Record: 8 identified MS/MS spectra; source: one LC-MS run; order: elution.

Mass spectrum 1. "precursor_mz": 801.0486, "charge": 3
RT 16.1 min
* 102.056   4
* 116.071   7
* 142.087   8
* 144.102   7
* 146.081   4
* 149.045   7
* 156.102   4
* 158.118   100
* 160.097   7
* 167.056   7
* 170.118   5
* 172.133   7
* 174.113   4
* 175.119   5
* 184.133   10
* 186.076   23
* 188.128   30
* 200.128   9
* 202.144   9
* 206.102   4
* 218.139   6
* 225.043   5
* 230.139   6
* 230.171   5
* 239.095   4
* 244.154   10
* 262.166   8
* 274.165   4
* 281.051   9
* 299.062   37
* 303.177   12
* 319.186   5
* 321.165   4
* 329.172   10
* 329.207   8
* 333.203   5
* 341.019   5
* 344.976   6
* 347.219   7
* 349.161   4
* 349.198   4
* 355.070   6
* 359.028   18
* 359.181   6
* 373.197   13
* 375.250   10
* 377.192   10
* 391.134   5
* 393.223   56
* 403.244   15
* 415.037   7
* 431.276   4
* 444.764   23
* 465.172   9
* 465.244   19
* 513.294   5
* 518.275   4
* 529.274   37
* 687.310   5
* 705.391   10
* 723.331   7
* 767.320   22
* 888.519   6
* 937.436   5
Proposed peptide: [+229.1629]-K[+229.1629]EGDHSSQEGDEDPEQR
Reliability: probable, 90%
Taxon: Mus musculus | Order not shown by the fragments: K1-D4, S6-D13, P14-E15
Matched peaks: 102.056 (imm. E), 175.119 (y1), 230.171 (tag ion), 303.177 (y2), 444.764 (b4^2), 513.294 (b5^2), 529.274 (y4), 888.519 (b4)

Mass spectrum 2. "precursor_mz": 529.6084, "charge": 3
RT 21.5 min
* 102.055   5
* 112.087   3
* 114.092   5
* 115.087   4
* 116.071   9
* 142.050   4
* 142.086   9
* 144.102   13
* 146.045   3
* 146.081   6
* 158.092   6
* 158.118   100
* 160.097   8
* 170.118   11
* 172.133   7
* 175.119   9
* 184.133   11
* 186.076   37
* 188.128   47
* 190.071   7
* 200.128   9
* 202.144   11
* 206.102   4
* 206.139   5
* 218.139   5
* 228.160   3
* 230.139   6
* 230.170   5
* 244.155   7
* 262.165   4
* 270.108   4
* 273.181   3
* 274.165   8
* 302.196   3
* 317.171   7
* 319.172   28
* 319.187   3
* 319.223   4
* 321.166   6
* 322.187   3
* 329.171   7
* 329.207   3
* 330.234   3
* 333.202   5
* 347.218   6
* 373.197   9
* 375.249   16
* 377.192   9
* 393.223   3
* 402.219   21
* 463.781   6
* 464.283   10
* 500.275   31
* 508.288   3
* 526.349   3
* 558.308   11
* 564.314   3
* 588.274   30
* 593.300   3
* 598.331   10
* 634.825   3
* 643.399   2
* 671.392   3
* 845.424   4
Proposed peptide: [+229.1629]-GDVGIRGDPGDSGR
Reliability: probable, 90%
Taxon: Mus musculus | Order not shown by the fragments: G1-D2, V3-G4, R6-D8, P9-D11, S12-G13
Matched peaks: 112.087 (imm. R-NH3), 158.092 (y1-NH3), 175.119 (y1), 230.170 (tag ion), 270.108 (int(GDP)), 319.172 (y3), 402.219 (b2), 500.275 (b8^2), 558.308 (b4), 588.274 (y6), 593.300 (y12^2), 634.825 (b11^2), 643.399 (a5), 671.392 (b5)

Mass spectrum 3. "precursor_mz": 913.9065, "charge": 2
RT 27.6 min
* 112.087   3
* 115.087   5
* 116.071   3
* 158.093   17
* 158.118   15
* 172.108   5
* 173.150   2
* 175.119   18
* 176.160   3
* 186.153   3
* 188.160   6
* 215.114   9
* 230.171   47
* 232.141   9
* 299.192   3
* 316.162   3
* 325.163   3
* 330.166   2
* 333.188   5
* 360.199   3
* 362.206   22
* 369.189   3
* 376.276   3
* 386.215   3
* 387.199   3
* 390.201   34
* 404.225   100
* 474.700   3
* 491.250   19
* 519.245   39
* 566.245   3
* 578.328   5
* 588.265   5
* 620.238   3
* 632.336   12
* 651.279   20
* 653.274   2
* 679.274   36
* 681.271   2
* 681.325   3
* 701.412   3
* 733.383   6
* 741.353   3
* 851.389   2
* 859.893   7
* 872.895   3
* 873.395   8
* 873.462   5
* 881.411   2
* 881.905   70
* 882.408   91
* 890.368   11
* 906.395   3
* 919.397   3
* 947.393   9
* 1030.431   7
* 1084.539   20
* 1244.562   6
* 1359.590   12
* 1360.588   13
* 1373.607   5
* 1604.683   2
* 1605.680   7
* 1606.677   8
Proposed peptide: [+229.1629]-C[+57.0215]EC[+57.0215]PNGM[+15.9949]TLDATGR
Reliability: confident, 99%
Taxon: Mus musculus | Order not shown by the fragments: P4-N5, L9-D10
Matched peaks: 112.087 (imm. R-NH3), 158.093 (y1-NH3), 175.119 (y1), 215.114 (y2-NH3), 230.171 (tag ion), 232.141 (y2), 316.162 (y3-NH3), 330.166 (int(TLD)), 333.188 (y3), 362.206 (a1), 386.215 (y4-H2O), 387.199 (y4-NH3), 390.201 (b1), 404.225 (y4), 491.250 (a2), 519.245 (b2), 632.336 (y6), 651.279 (a3), 679.274 (b3), 733.383 (y7), 881.905 (precursor-CH4SO^2), 882.408 (precursor-CH4SO^2 iso1), 890.368 (b5), 919.397 (a6), 947.393 (b6), 1030.431 (b7-CH4SO), 1084.539 (y11-CH4SO), 1244.562 (y12-CH4SO), 1359.590 (b10-CH4SO), 1360.588 (b10-CH4SO iso1), 1373.607 (y13-CH4SO)

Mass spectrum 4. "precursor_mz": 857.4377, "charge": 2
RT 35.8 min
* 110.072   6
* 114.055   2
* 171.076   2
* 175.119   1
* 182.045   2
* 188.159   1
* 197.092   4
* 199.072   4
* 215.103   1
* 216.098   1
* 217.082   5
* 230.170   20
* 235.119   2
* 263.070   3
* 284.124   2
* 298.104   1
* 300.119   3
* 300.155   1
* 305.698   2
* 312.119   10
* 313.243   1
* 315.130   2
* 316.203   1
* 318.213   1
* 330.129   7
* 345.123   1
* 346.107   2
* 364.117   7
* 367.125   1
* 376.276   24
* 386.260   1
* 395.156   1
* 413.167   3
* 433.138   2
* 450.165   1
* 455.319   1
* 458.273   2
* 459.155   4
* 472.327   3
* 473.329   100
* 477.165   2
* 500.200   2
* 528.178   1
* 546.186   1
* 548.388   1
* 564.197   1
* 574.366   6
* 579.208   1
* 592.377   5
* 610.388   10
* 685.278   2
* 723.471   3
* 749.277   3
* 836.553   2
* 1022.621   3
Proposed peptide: [+42.0106]-ATDM[+15.9949]SQGELIHPK[+229.1629]
Reliability: confident, 99%
Taxon: Mus musculus | Order not shown by the fragments: none
Matched peaks: 110.072 (imm. H), 114.055 (b1), 197.092 (b2-H2O), 199.072 (int(TD-H2O)), 215.103 (b2), 216.098 (int(SQ)), 217.082 (int(TD)), 230.170 (tag ion), 235.119 (int(HP)), 263.070 (int(DM[+15.9949])), 300.155 (int(GEL)), 312.119 (b3-H2O), 315.130 (int(QGE)), 330.129 (b3), 346.107 (int(TDM[+15.9949]-H2O)), 364.117 (int(TDM[+15.9949])), 376.276 (y1), 413.167 (b4-CH4SO), 455.319 (y2-H2O), 459.155 (b4-H2O), 473.329 (y2), 477.165 (b4), 500.200 (b5-CH4SO), 546.186 (b5-H2O), 564.197 (b5), 592.377 (y3-H2O), 610.388 (y3), 685.278 (b7-CH4SO), 723.471 (y4), 749.277 (b7), 836.553 (y5), 1022.621 (y7)

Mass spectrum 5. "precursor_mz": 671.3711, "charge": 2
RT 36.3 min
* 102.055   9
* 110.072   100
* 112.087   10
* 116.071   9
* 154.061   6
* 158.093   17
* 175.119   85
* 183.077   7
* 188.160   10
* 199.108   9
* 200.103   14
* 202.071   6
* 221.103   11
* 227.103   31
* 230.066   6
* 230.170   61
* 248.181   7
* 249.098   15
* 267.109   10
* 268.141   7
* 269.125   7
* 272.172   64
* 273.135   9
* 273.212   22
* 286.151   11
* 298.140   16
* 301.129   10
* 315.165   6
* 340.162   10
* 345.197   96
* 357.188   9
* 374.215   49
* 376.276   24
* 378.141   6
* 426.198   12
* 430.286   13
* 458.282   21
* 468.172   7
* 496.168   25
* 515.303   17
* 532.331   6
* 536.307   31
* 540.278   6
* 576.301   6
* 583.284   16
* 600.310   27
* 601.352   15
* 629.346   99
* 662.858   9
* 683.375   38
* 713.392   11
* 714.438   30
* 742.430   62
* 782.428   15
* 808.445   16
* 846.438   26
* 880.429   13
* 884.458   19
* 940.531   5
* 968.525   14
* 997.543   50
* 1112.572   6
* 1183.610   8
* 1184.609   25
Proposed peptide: [+229.1629]-DLGNLPEAQR
Reliability: confident, 99%
Taxon: Mus musculus | Order not shown by the fragments: P6-E7, A8-Q9
Matched peaks: 102.055 (imm. E), 112.087 (imm. R-NH3), 158.093 (y1-NH3), 175.119 (y1), 199.108 (int(PE-CO)), 200.103 (int(AQ)), 227.103 (int(PE)), 230.170 (tag ion), 286.151 (y2-NH3), 298.140 (int(PEA)), 345.197 (b1), 357.188 (y3-NH3), 374.215 (y3), 426.198 (int(PEAQ)), 430.286 (a2), 458.282 (b2), 515.303 (b3), 583.284 (y5-NH3), 600.310 (y5), 601.352 (a4), 629.346 (b4), 662.858 (precursor-NH3^2), 713.392 (y6), 714.438 (a5), 742.430 (b5), 884.458 (y8), 940.531 (a7), 968.525 (b7), 997.543 (y9)

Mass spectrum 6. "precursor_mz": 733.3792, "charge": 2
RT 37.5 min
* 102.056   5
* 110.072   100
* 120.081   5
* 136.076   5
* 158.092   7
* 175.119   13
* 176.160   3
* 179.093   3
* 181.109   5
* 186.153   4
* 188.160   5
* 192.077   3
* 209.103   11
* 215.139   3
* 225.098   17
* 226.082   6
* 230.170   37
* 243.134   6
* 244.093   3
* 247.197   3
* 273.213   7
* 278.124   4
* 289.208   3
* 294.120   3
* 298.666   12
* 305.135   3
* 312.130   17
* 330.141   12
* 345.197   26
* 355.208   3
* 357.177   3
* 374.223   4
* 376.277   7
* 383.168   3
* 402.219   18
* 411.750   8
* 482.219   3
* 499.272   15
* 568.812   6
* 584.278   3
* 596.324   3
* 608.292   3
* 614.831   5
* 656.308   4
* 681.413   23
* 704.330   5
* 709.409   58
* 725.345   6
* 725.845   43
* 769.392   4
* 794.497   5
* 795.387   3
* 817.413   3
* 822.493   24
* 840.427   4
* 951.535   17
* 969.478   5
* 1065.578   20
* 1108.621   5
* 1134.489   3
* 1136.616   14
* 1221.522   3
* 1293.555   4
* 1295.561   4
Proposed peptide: [+229.1629]-DGPPLLENAHSS
Reliability: confident, 99%
Taxon: Mus musculus | Order not shown by the fragments: H10-S12
Matched peaks: 102.056 (imm. E), 110.072 (imm. H), 181.109 (int(AH-CO)), 209.103 (int(AH)), 215.139 (int(LE-CO)), 225.098 (int(HS)), 226.082 (int(EN-H2O)), 230.170 (tag ion), 243.134 (int(LE)), 244.093 (int(EN)), 312.130 (y3-H2O), 330.141 (y3), 345.197 (b1), 357.177 (int(LEN)), 374.223 (a2), 383.168 (y4-H2O), 402.219 (b2), 499.272 (b3), 596.324 (b4), 681.413 (a5), 709.409 (b5), 794.497 (a6), 822.493 (b6), 951.535 (b7), 1065.578 (b8), 1108.621 (a9), 1136.616 (b9)

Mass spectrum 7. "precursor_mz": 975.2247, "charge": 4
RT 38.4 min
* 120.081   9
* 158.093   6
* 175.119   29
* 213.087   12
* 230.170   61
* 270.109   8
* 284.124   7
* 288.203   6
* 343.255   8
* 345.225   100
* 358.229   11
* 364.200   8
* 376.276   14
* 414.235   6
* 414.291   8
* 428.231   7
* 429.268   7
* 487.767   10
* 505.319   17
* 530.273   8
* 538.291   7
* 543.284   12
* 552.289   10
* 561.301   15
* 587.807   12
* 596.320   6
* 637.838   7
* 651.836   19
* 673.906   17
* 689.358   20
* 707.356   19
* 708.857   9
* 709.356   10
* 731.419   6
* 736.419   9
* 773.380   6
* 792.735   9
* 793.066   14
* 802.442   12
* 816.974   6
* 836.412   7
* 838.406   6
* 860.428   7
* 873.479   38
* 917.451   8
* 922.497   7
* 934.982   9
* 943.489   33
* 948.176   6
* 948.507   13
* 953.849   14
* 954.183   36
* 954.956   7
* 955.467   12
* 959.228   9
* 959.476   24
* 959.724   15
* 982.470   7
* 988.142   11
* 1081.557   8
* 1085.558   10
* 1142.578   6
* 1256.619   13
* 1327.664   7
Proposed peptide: [+229.1629]-ERM[+15.9949]EQFTAQNEEEK[+229.1629]TGGMAGGGPDALQTDGLR
Reliability: probable, 85%
Competing matches: [+229.1629]-ERMEQFTAQNEEEK[+229.1629]TGGM[+15.9949]AGGGPDALQTDGLR [unlikely, 5%]
The doubt is over which residue is modified.
Taxon: Mus musculus | Order not shown by the fragments: E1-M18, P23-D24, T28-D29
Matched peaks for the leading candidate: 120.081 (imm. F), 158.093 (y1-NH3), 175.119 (y1), 230.170 (tag ion), 270.109 (int(GPD)), 284.124 (int(PDA)), 288.203 (y2), 345.225 (y3), 414.235 (int(ALQT)), 543.284 (y10^2), 561.301 (y5), 689.358 (y6), 773.380 (b4-H2O), 802.442 (y7), 873.479 (y8), 959.228 (precursor-CH4SO^4), 959.476 (precursor-CH4SO^4 iso1), 959.724 (precursor-CH4SO^4 iso2), 1085.558 (y10), 1142.578 (y11), 1256.619 (y13), 1327.664 (y14)

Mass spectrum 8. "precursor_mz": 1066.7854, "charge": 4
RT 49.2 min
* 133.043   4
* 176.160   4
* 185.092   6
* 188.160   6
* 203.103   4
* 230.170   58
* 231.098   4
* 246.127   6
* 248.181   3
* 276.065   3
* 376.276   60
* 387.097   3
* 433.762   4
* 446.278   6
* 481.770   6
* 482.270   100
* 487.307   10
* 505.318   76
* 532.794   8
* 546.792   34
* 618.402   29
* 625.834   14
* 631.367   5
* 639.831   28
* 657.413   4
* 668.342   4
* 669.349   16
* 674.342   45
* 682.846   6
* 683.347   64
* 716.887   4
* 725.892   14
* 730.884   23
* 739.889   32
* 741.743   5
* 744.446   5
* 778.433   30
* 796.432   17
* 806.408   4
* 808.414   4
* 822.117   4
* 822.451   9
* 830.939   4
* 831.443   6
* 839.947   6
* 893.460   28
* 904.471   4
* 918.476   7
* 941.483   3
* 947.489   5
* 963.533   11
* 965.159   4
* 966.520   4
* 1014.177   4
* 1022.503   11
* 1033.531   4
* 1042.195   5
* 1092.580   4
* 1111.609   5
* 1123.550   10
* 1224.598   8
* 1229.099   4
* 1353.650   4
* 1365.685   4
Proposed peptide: [+229.1629]-TK[+229.1629]C[+57.0215]DEWSIISEGK[+229.1629]IEC[+57.0215]ESAETTEDC[+57.0215]IEK[+229.1629]
Reliability: confident, 99%
Order not shown by the fragments: T1-D4, G12-K13, I14-E15, C16-E17
Matched peaks: 133.043 (imm. C(cam)), 185.092 (int(TT-H2O)), 203.103 (int(TT)), 230.170 (tag ion), 231.098 (int(ET)), 276.065 (int(C[+57.0215]D)), 376.276 (y1), 482.270 (b4^2), 487.307 (y2-H2O), 505.318 (y2), 546.792 (b5^2), 618.402 (y3), 639.831 (b6^2), 657.413 (int(EGK[+229.1629]I)), 674.342 (b7-H2O^2), 683.347 (b7^2), 730.884 (b8-H2O^2), 739.889 (b8^2), 778.433 (y4), 796.432 (b9^2), 822.117 (b15^3), 822.451 (b15^3 iso1), 830.939 (b10-H2O^2), 831.443 (b10-H2O^2 iso1), 839.947 (b10^2), 893.460 (y5), 904.471 (b11^2), 918.476 (b17^3), 947.489 (b18^3), 963.533 (b4), 1014.177 (b20^3), 1022.503 (y6), 1092.580 (b5), 1111.609 (b13^2), 1123.550 (y7), 1224.598 (y8), 1229.099 (y17^2), 1353.650 (y9), 1365.685 (b7)

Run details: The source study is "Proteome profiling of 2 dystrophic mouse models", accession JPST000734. The sample was sourced from Mus musculus. Experimental condition: strain: C57BL/6 background; material: tibialis anterior muscle; health: mixed: healthy and Duchenne muscular dystrophy models; time: 16 weeks of age; multiplexed genotypes: wild type, mdx, mdx52 (3 mice each); fraction: IEF fraction 29. The proteins were cleaved with trypsin. Measured on Q Exactive (HCD).